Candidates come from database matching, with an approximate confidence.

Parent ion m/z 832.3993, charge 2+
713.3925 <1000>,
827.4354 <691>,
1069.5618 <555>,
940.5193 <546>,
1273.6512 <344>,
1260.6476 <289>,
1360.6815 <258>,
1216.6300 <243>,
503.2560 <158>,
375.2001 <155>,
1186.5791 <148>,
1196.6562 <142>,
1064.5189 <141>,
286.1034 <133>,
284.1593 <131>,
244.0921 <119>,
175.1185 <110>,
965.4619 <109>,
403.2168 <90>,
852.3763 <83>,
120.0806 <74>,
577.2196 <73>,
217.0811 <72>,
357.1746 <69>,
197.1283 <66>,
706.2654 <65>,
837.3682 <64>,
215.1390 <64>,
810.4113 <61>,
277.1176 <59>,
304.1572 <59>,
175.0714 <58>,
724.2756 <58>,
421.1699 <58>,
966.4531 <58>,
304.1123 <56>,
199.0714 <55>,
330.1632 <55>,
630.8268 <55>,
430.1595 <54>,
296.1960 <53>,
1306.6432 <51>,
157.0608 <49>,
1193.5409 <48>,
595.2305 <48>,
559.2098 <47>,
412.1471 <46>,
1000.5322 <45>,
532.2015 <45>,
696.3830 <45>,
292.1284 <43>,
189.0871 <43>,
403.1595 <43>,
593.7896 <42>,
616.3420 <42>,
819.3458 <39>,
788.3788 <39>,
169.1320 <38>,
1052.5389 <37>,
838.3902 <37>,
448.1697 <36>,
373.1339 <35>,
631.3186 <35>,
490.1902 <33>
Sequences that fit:
1) SSESGFELNPIQAER | 0.99
Precursor mass error: -0.5 ppm | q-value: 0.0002 | Measured neutral mass: 1662.784 Da
Assigned peaks: Imm-F at 120.0806, b2-H2O at 157.0608, b2 at 175.0714, y1 at 175.1185, int(SE-CO) at 189.0871, int(SE-H2O) at 199.0714, int(SE) at 217.0811, int(FE) at 277.1176, b3-H2O at 286.1034, int(SGF) at 292.1284, b3 at 304.1123, y2 at 304.1572, int(ELN) at 357.1746, b4-H2O at 373.1339, y3 at 375.2001, int(ESGF) at 421.1699, b5-H2O at 430.1595, b5 at 448.1697, y4 at 503.2560, b6-H2O at 577.2196, b6 at 595.2305, y5 at 616.3420, b7-H2O at 706.2654, y6 at 713.3925, b7 at 724.2756, y7-NH3 at 810.4113, b8-H2O at 819.3458, y7 at 827.4354, b8 at 837.3682, y8 at 940.5193, y9-NH3 at 1052.5389, y9 at 1069.5618, y10 at 1216.6300, y11 at 1273.6512, y12 at 1360.6815

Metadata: The peptides result from digestion with trypsin. Mass spectrometer: LTQ Orbitrap Elite. Fragmentation method: HCD.